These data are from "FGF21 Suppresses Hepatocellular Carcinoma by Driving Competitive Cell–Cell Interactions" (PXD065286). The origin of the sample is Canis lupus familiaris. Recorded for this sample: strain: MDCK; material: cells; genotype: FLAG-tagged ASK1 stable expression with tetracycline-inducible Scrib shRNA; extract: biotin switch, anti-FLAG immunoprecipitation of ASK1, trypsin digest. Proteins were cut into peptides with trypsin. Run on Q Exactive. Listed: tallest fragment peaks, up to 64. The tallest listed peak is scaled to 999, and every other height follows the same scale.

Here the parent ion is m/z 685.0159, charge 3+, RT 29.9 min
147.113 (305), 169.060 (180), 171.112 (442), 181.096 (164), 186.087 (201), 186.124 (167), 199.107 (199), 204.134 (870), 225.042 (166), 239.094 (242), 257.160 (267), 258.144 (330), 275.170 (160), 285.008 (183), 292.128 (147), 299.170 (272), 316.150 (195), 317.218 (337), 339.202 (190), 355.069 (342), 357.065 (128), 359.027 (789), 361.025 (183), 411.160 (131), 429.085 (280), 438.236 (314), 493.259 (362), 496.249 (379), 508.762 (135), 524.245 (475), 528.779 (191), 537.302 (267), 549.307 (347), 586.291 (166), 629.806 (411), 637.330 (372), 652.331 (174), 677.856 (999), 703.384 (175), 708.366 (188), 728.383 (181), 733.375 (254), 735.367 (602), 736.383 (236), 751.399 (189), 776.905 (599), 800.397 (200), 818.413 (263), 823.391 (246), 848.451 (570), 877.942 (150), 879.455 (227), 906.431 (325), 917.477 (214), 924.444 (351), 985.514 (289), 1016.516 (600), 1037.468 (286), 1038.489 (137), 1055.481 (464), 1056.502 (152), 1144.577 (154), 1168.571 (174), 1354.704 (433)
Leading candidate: LGQSDPTPLQHQVDVYQK, probability 0.99
Mods: none | Theoretical neutral mass: 2052.0276 Da | Matched intensity: 36% | Bond coverage: 14 of 17 | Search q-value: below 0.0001 | Protein match: transketolase (TKT, A0A8P0P403) | Observed mass: 2052.026 Da
Assigned peaks: 147.113 -> y(1), 171.112 -> b(2), 257.160 -> y(2)-H2O, 258.144 -> y(2)-NH3, 275.170 -> y(2), 299.170 -> b(3), 339.202 -> int PLQ, 438.236 -> y(3), 508.762 -> y(8)++, 537.302 -> y(4), 652.331 -> y(5), 677.856 -> y(11)++, 703.384 -> int PLQHQV, 728.383 -> y(12)++, 733.375 -> y(6)-H2O, 751.399 -> y(6), 776.905 -> y(13)++, 877.942 -> y(15)++, 879.455 -> y(7), 1016.516 -> y(8), 1144.577 -> y(9), 1354.704 -> y(11)